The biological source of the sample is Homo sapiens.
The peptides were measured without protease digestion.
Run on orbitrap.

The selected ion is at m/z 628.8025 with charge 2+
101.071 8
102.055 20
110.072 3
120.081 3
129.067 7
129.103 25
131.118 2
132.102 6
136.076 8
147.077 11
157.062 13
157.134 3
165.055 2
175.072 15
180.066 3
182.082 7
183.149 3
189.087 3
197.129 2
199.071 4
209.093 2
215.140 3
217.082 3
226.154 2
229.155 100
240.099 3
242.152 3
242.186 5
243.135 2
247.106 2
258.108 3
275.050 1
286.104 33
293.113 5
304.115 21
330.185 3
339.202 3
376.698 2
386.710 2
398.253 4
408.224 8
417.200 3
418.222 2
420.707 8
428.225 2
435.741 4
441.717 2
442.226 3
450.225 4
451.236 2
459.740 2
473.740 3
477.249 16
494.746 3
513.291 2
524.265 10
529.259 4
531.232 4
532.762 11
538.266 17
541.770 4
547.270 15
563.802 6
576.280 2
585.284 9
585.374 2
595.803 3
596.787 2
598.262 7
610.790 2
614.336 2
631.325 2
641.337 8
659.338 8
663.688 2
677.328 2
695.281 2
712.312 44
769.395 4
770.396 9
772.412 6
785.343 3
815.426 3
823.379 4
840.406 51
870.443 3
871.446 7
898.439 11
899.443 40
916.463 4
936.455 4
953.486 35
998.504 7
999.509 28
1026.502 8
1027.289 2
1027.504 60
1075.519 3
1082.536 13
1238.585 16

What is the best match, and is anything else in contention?
SSELKNRMEY [99%]

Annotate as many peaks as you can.
102.055 is imm. E | 136.076 is imm. Y | 147.077 is a2 | 157.062 is b2-H2O | 175.072 is b2 | 182.082 is y1 | 189.087 is int SE-CO | 199.071 is int SE-H2O | 215.140 is int EL-CO | 217.082 is int SE | 242.186 is int LK | 243.135 is int EL | 286.104 is b3-H2O | 293.113 is y2-H2O | 304.115 is b3 | 408.224 is b7++ | 417.200 is b4 | 420.707 is y6++ | 473.740 is b8++ | 477.249 is y7++ | 529.259 is b9-H2O++ | 531.232 is int NRME | 532.762 is y8-H2O++ | 538.266 is b9++ | 541.770 is y8++ | 576.280 is y9-H2O++ | 585.284 is y9++ | 598.262 is y4 | 659.338 is b6 | 695.281 is y5-NH3 | 712.312 is y5 | 823.379 is y6-NH3 | 840.406 is y6 | 953.486 is y7 | 1075.519 is b9 | 1082.536 is y8

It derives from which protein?
Serine/threonine-protein kinase PLK2 (PLK2, Q9NYY3), residues 666 to 675.